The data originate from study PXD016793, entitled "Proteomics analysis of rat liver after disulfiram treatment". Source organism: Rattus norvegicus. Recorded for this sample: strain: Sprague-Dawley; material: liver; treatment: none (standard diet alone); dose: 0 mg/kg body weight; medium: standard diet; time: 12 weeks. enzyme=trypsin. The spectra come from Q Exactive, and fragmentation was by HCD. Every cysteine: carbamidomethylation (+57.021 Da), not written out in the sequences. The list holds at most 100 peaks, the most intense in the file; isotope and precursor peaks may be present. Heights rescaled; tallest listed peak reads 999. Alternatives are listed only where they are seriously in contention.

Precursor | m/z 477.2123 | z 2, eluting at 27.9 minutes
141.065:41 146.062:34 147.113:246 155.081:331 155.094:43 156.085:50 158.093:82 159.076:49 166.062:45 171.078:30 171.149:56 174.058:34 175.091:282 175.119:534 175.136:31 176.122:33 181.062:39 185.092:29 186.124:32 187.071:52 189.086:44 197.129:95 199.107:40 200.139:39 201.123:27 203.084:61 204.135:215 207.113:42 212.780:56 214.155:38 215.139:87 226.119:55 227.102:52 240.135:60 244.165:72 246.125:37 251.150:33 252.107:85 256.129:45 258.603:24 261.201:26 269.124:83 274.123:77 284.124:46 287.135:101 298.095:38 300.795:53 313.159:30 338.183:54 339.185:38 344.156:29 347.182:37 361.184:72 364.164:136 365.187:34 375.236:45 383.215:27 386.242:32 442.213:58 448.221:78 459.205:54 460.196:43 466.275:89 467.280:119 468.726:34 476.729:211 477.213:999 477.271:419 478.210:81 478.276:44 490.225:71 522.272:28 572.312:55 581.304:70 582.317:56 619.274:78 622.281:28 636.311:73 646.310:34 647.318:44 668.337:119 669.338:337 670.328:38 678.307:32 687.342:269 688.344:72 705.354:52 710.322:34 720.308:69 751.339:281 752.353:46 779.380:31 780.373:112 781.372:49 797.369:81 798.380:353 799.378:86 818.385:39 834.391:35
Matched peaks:
y1-NH3+: 158.09
a2+: 175.09
y1+: 175.12
y1+ M+1: 176.12
b2+: 203.08
y3+: 375.24
precursor++: 477.21
y4+: 522.27
y5-CH4SO+: 572.31
y5-NH3+: 619.27
y5+: 636.31
y6-CH4SO+: 687.34
y6-CH4SO+ M+1: 688.34
y6+: 751.34
y7-CH4SO+: 818.39
What it could be:
1) AMDNM[+15.9949]TVR (prob. 99%)
Mods: oxidation on M5; Formula: C36H64N12O14S2; Precursor error: -0.6 ppm; Bonds covered: 5 of 7; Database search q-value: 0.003; Protein match: Adrenodoxin, mitochondrial (Fdx1, P24483); Position in protein: 163-170